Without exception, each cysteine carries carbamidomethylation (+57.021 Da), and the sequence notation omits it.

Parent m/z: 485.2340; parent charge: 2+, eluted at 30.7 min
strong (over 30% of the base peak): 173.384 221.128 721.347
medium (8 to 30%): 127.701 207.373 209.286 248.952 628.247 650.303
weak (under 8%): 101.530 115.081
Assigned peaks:
221.128  a2
650.303  y5
721.347  y6
Suggested sequence: TFAMTGWR, probable, 90%
Mods: none | Calculated mass: 968.4538 Da | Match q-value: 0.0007 | Protein's organism: Ferrimicrobium acidiphilum | Neutral mass: 968.453 Da

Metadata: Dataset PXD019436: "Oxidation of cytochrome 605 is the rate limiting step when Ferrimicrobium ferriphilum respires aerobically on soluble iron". The sample was taken from Ferrimicrobium acidiphilum DSM 19497. The sample: strain: DSM 19497; material: cells. Proteins were cut into peptides with trypsin. Measured on Orbitrap Fusion (HCD).